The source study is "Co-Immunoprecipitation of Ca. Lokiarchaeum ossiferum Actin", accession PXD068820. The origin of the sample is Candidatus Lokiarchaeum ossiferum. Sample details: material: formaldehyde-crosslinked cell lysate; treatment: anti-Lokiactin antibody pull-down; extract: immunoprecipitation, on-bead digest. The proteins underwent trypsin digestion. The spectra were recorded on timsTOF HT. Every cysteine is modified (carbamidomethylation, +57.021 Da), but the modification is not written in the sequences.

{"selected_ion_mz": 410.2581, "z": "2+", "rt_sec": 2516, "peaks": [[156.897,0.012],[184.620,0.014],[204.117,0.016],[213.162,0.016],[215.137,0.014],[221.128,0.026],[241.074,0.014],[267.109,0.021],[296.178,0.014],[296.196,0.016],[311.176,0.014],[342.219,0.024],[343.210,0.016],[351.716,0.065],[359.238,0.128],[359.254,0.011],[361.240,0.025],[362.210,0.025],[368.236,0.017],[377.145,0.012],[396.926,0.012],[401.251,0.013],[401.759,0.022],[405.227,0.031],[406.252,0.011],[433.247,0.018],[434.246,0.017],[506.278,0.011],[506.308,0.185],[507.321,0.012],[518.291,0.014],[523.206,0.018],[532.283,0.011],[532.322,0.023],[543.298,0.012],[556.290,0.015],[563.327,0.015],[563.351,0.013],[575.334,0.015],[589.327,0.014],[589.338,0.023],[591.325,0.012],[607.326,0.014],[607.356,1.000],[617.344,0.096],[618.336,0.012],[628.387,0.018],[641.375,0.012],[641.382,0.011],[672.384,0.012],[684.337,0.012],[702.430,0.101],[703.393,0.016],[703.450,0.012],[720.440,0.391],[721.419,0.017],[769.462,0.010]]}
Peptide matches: {"VLTFLAR": "98%"}
Formula: C39H66N10O9 | Monoisotopic mass: 818.5014 Da | Matched intensity: 72% | Cleavages seen: 4 of 6 | Protein: Phosphoglucomutase/phosphomannomutase (NEF87_004644, A0ABY6I0Y3) | Residues: 265-271 | Organism: Candidatus Lokiarchaeum | Neutral mass: 818.502 Da | Residues whose order the peaks leave open: L5-R7
Fragment ions: 213.162 b2+; 215.137 internal LT; 296.196 b3-H2O+; 351.716 y6-H2O++; 359.238 y3+; 362.210 internal LTF; 401.251 prec-H2O++; 433.247 internal TFLA; 506.308 y4+; 607.356 y5+; 702.430 y6-H2O+; 720.440 y6+